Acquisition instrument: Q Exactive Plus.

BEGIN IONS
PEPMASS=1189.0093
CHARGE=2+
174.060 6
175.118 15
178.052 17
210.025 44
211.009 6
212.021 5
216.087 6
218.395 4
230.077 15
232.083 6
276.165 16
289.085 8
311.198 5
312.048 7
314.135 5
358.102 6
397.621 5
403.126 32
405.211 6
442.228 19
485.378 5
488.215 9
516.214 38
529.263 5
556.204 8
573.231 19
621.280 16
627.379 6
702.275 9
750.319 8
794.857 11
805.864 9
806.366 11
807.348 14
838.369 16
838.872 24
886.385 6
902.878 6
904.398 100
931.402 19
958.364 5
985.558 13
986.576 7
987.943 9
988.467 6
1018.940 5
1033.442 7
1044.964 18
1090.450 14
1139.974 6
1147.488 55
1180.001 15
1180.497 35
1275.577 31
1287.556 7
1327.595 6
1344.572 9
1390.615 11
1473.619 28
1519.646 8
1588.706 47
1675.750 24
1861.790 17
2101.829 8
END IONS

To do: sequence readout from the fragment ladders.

Neutral precursor mass: 2376.004 Da, from m/z 1189.0093 at charge 2+.

The y series goes from the C-terminus, and its starting value is water plus a proton (19.018):
y1 175.118: +156.100 = R
y2 276.165: +101.047 = T
y3 405.211: +129.046 = E
y5 621.280: +216.069 = a gap that could be D + T, or E + S
y6 750.319: +129.039 = E
y7 807.348: +57.029 = G
y8 904.398: +97.050 = P
y9 1033.442: +129.044 = E
y10 1090.450: +57.008 = G
y11 1147.488: +57.038 = G
y12 1275.577: +128.089 = K
y13 1390.615: +115.038 = D
y15 1588.706: +198.091 = a gap that could be P + T
y16 1675.750: +87.044 = S
Going from the last y ion to the whole peptide (MH+): 701.26 = a gap that this step does not resolve

We read the b series from the N-terminus, starting from a proton (1.007):
b1 174.060: +173.053 = M with the terminal +42.01
b2 289.085: +115.025 = D
b3 403.126: +114.041 = N
b4 516.214: +113.088 = L/I
b5 573.231: +57.017 = G
b6 702.275: +129.044 = E
b ion 1287.556: +585.281 = a gap that this step does not resolve
b ion 1344.572: +57.016 = G
b ion 1473.619: +129.047 = E

That gives [Acetyl]-MDNLGES<198.091>DKGGEPGE<216.069>ETR; these steps do not settle the rest. I and L are not distinguished.

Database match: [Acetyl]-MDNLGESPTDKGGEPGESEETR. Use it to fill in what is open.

PT accounts for the 198.091 gap (calc. 198.100).
SE accounts for the 216.069 gap (calc. 216.075).
Total: 2376.002 Da calculated, 2376.004 Da from the precursor.

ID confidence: 0.99
Peak annotations: [(175.118, "y1"), (276.165, "y2"), (405.211, "y3"), (621.280, "y5"), (750.319, "y6"), (807.348, "y7"), (904.398, "y8"), (1033.442, "y9"), (1090.450, "y10"), (1147.488, "y11"), (1275.577, "y12"), (1390.615, "y13"), (1588.706, "y15"), (794.857, "y15^2+"), (1675.750, "y16"), (838.369, "y16^2+"), (902.878, "y17^2+"), (1861.790, "y18"), (931.402, "y18^2+"), (987.943, "y19^2+"), (1044.964, "y20^2+"), (174.060, "b1"), (289.085, "b2"), (403.126, "b3"), (516.214, "b4"), (573.231, "b5"), (702.275, "b6"), (1287.556, "b12"), (1344.572, "b13"), (1473.619, "b14"), (2101.829, "b20"), (556.204, "b5-17"), (488.215, "a4"), (1180.001, "parent-18^2+"), (1180.497, "parent-17^2+"), (230.077, "int(DN)"), (314.135, "int(ESP)"), (442.228, "int(PTDK)"), (838.872, "y16^2+ isotope")]